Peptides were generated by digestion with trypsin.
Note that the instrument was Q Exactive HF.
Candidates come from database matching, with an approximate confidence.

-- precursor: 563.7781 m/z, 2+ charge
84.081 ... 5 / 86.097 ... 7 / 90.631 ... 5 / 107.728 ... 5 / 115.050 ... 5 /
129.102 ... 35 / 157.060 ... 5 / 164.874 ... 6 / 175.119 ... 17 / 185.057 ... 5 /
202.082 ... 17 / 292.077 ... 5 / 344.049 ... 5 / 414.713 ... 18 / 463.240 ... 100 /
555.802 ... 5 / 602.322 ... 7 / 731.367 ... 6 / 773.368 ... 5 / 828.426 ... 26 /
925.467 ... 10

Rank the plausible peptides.
SNPPENVVDR - 99%

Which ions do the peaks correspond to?
  175.119 y1
  602.322 y5
  731.367 y6
  828.426 y7
  414.713 y7^2
  925.467 y8
  463.240 y8^2
  202.082 b2
  185.057 b2-NH3

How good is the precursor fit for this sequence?
+0.2 ppm, based on a calculated m/z of 563.7780.

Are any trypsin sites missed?
Count: 0.

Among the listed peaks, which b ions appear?
b2.